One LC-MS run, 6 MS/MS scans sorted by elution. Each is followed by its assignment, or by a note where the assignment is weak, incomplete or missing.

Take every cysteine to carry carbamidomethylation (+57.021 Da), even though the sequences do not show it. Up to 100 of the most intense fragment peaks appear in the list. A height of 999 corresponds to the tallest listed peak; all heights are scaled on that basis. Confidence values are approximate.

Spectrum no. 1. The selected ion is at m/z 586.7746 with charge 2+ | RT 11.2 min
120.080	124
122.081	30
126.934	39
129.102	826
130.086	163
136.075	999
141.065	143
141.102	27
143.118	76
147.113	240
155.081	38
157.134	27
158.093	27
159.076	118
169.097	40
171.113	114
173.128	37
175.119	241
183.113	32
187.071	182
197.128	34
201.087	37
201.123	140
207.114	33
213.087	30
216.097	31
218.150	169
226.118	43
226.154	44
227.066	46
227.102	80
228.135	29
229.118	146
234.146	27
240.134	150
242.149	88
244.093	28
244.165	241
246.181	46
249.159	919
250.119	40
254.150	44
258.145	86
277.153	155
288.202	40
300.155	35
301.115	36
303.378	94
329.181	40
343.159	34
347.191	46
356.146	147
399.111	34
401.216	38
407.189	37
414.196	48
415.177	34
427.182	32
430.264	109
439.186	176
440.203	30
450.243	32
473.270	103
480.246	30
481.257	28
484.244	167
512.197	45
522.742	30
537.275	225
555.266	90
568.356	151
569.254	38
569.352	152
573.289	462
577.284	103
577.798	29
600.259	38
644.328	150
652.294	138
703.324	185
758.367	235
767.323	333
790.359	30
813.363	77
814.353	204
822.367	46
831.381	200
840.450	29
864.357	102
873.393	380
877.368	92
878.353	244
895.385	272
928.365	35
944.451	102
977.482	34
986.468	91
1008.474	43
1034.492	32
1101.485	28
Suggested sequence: not identified

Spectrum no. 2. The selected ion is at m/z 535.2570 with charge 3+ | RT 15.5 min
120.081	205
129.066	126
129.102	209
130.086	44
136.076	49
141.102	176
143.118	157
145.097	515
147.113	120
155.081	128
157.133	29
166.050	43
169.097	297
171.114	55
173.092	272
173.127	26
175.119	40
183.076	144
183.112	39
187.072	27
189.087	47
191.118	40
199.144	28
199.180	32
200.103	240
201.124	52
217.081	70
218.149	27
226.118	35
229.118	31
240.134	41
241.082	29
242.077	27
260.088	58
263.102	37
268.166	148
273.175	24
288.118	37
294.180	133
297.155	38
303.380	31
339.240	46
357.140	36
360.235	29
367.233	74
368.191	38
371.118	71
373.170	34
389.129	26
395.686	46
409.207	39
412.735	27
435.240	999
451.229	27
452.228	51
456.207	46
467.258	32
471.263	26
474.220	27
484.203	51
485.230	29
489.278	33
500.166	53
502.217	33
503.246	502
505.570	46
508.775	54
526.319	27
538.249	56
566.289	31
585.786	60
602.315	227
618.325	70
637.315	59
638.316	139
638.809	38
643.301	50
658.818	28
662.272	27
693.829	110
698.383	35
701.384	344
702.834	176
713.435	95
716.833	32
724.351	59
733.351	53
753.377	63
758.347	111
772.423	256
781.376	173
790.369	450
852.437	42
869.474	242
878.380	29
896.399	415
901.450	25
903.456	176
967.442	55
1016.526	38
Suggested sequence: none found

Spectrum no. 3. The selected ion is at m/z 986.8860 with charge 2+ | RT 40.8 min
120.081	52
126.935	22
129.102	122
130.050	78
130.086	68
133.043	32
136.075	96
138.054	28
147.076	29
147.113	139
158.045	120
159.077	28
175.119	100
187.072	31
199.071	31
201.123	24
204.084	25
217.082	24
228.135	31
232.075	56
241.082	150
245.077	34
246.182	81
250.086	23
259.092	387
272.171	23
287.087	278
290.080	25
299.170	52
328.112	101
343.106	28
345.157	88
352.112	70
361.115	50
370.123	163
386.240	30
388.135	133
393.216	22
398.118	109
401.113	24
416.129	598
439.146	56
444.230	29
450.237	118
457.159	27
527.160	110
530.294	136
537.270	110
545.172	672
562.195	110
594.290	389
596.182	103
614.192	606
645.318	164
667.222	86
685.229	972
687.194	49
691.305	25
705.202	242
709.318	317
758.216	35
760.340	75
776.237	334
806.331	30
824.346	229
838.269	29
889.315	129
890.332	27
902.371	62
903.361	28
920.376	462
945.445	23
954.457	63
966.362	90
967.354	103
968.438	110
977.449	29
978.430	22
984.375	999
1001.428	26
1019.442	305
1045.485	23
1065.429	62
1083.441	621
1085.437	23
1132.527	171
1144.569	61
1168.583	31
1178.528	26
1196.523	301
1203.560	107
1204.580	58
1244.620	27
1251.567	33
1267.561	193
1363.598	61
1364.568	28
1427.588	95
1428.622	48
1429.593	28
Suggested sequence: not identified

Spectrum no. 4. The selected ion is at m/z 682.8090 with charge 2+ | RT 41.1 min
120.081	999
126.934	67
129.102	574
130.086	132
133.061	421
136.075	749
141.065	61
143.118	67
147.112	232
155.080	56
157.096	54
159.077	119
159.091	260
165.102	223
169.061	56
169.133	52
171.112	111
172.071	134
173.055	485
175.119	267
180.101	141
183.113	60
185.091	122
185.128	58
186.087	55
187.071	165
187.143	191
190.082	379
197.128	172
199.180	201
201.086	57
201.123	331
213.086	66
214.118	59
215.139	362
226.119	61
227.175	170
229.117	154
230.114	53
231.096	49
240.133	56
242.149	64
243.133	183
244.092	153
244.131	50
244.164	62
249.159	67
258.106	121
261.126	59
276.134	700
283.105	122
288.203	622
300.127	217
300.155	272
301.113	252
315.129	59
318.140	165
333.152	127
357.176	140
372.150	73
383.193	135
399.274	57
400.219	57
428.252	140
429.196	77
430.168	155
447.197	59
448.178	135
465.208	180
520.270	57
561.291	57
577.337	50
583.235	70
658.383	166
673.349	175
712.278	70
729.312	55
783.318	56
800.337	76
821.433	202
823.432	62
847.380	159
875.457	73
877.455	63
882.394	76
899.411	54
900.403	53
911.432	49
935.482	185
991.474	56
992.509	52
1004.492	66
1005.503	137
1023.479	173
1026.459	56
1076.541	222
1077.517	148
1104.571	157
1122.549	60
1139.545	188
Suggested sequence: unidentified

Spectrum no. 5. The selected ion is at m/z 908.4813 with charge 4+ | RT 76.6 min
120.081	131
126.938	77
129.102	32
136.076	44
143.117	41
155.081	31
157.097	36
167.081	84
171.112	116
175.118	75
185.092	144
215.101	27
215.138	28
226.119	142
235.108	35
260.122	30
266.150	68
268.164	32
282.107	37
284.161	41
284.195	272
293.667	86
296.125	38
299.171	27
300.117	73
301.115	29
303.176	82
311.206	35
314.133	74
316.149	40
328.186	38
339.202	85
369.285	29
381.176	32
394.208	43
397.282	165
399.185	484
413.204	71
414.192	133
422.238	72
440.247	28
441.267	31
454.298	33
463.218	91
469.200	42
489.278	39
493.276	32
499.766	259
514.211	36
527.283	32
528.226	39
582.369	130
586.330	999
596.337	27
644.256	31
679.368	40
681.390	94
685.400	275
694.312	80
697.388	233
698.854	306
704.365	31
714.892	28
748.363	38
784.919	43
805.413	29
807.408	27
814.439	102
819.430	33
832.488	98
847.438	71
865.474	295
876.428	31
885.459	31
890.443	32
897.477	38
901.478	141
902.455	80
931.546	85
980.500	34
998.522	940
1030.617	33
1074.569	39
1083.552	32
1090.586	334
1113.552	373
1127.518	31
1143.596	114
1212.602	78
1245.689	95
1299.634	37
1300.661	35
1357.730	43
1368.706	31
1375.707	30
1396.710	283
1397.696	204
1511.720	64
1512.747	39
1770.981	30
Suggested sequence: unidentified

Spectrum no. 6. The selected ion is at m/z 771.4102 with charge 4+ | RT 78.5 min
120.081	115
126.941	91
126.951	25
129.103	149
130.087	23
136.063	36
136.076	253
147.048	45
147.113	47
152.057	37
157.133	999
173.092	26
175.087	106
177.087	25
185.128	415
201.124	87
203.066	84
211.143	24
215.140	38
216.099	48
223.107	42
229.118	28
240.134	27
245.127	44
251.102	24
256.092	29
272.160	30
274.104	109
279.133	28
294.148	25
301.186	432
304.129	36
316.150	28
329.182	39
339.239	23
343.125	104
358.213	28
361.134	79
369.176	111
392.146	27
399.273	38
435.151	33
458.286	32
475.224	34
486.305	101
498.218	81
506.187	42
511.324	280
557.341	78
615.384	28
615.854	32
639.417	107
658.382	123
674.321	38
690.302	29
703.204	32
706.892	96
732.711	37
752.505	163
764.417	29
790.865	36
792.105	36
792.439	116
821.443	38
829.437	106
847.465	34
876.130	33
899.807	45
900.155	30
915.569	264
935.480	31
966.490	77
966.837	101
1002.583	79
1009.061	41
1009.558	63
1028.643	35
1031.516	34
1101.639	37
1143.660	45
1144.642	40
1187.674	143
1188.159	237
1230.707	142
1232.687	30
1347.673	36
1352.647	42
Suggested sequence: unknown

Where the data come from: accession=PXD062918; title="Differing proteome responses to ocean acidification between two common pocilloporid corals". The sample is from Stylophora pistillata. Conditions of this sample: material: whole body tissue; treatment: seawater pCO2 ~940 ppm; time: 62 days; medium: seawater at 28 C; method: Q Exactive HF, label-free. Protein digestion was performed with trypsin. Dissociation method: HCD.